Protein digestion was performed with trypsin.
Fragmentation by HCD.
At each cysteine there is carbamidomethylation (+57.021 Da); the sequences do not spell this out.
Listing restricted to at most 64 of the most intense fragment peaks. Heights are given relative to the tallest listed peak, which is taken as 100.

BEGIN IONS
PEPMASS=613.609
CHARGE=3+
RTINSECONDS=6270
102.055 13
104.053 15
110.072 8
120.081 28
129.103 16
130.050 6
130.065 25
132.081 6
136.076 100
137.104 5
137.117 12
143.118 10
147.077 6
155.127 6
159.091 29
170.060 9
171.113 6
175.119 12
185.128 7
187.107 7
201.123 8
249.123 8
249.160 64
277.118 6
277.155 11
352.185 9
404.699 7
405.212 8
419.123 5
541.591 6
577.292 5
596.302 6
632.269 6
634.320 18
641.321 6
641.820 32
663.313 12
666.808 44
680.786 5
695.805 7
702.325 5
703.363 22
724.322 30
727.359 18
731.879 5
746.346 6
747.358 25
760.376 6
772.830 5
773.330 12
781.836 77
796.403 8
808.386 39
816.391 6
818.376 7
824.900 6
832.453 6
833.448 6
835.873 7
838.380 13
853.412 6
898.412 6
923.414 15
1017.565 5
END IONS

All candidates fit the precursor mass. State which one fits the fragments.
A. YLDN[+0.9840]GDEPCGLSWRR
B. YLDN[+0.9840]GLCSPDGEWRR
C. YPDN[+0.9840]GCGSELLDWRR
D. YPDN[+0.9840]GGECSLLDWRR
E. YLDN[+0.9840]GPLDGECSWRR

YLDN[+0.9840]GLCSPDGEWRR, listed as B.

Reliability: 99%
Fragment matches: 136.076 imm Y, 781.836 y13 2+, 249.160 a2, 666.808 y11 2+, 724.322 y12 2+, 159.091 imm W, 703.363 y5, 102.055 imm E, 838.380 y14 2+, 175.119 y1, 773.330 y13-NH3 2+, 277.155 b2, 143.118 int. GL-CO, 352.185 y5 2+, 898.412 y7-NH3, 171.113 int. GL, 772.830 y13-H2O 2+